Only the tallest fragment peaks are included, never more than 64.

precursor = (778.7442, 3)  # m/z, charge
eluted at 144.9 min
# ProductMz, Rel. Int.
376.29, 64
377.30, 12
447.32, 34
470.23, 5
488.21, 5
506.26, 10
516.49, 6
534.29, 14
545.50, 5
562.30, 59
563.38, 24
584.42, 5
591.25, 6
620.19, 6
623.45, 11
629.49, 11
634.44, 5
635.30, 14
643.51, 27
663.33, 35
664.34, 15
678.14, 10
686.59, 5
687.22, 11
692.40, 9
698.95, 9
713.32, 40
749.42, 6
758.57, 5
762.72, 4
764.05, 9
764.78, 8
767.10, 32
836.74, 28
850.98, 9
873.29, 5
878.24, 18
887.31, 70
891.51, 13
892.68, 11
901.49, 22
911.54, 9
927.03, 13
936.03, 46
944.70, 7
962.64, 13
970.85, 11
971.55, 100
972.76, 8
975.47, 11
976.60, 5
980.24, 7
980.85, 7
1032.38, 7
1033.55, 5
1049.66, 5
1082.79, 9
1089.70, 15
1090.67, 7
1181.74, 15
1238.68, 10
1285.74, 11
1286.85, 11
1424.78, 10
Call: (+229.16)-FEWGPEGGPVSADLTWK(+229.16), probability 0.99
Modified residues: a TMT 6/10/11-plex tag on the N-terminus and a TMT 6/10/11-plex tag on K17
Calculated mass: 2333.2098 Da
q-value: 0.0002
Source protein: F-box domain-containing protein (PAPYR_1809, A0ABQ8UY73)
Protein's organism: Paratrimastix pyriformis
Neutral mass: 2333.211 Da
Order not shown by the fragments: F1-E2, P5-E6, P9-V10, D13-L14
Peak identities: y1 (376.29), b2 (506.26), y2 (562.30), y2 M+1 (563.38), y9 2+ (623.45), b10-H2O 2+ (634.44), b10 2+ (643.51), y3 (663.33), b11-H2O 2+ (678.14), b11 2+ (687.22), b3 (692.40), b12-H2O 2+ (713.32), b4 (749.42), y4-H2O (758.57), b14 2+ (836.74), b15-H2O 2+ (878.24), b15 2+ (887.31), y5 (891.51), y6-H2O (944.70), y6 (962.64), b6 (975.47), b6 M+1 (976.60), b7 (1032.38), b7 M+1 (1033.55), y7 (1049.66), b8 (1089.70), b8 M+1 (1090.67), b10 (1285.74), b10 M+1 (1286.85)

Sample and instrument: The material is from Paratrimastix pyriformis. The proteins underwent trypsin digestion. MS/MS on Orbitrap Fusion, fragmentation by CID. The fragment scans are low resolution (about ±0.5 m/z).